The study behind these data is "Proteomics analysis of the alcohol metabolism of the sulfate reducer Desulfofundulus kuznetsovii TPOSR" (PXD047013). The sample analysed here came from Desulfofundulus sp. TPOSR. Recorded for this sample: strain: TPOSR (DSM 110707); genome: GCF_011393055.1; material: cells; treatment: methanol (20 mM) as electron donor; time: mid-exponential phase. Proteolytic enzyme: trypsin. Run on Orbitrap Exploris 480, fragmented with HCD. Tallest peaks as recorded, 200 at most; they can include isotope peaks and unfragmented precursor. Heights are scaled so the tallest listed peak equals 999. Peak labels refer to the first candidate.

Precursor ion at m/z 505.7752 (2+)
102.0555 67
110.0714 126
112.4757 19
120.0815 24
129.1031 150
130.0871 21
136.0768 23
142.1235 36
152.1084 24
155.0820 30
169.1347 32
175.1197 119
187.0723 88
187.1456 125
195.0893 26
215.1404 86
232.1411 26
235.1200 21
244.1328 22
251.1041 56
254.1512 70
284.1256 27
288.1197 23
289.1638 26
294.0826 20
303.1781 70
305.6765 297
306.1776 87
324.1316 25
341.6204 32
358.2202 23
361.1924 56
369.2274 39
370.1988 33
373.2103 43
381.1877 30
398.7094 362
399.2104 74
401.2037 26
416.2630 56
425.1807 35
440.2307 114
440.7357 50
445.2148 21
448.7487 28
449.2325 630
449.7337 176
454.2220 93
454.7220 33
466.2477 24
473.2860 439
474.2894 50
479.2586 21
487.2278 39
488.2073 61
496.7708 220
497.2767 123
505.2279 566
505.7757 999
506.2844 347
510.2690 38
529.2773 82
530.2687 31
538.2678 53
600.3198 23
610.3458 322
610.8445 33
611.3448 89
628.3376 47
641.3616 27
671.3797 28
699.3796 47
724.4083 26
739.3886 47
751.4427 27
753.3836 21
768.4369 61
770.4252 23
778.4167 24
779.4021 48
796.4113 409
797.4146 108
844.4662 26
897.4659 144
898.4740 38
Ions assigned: 175.1197: y1 | 232.1411: y2 | 303.1781: y3 | 416.2630: y4 | 473.2860: y5 | 610.3458: y6 | 305.6765: y6++ | 739.3886: y7 | 370.1988: y7++ | 796.4113: y8 | 398.7094: y8++ | 897.4659: y9 | 449.2325: y9++ | 215.1404: b2 | 401.2037: b4 | 538.2678: b5 | 779.4021: b8 | 361.1924: y7-H2O++ | 440.2307: y9-H2O++ | 254.1512: b3-H2O | 187.1456: a2 | 373.2103: a4 | 510.2690: a5 | 496.7708: parent-H2O++ | 505.7757: parent++ | 187.0723: internal GE | 195.0893: internal HG | 288.1197: internal TGE | 324.1316: internal GEH | 425.1807: internal TGEH | 102.0555: immonium E | 110.0714: immonium H | 306.1776: y6++ 13C | 399.2104: y8++ 13C | 440.7357: y9-H2O++ 13C | 449.7337: y9++ 13C | 474.2894: y5 13C | 497.2767: parent-H2O++ 13C | 611.3448: y6 13C | 797.4146: y8 13C | 898.4740: y9 13C
Best hit: LTGEHGLAGR
ID confidence: 99%
Other candidates: -
Molecular formula: C42H71N15O14
Theoretical neutral mass: 1009.5305 Da
Error: +5.3 ppm
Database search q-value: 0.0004
Protein: Uncharacterized 2Fe-2 and 4Fe-4S clusters-containing protein, contains DUF4445 domain (SAMN02745219_00701, A0A1M6CJC2)
Residues: 204-213